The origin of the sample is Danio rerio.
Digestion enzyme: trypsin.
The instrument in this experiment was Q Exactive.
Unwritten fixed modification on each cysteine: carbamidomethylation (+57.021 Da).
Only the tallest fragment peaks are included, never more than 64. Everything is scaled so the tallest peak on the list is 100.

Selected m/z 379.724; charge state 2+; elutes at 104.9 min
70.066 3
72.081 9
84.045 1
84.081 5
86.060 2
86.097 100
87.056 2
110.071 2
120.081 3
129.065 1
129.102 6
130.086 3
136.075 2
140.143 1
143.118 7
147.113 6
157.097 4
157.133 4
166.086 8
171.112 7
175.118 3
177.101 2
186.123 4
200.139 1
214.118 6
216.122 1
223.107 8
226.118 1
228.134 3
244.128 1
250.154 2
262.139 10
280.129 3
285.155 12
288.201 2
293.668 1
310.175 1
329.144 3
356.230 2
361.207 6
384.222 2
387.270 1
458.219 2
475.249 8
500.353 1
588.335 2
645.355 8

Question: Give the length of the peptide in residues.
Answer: Peptide length = 7 residues.

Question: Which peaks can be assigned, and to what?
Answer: y1 (147.11), y2 (262.14), y3 (361.21), y4 (475.25), y5 (588.34), y6 (645.36), b2 (171.11), y1-H2O (129.10), y1-NH3 (130.09), y2-H2O (244.13), y4-NH3 (458.22), a2 (143.12), int. NV-CO (186.12), int. IN-CO (200.14), int. NV (214.12), int. IN (228.13), int. GIN (285.16), int. NVD (329.14), int. GINV (384.22), imm V (72.08), imm K-NH3 (84.08), imm L/I (86.10), imm N (87.06)

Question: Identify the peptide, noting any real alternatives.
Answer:
#1 LGINVDK: very high

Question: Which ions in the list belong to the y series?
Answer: y1, y2, y3, y4, y5 and y6.

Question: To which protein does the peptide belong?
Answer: NADH dehydrogenase [ubiquinone] iron-sulfur protein 5 (ndufs5, Q502P6), residues 10 to 16.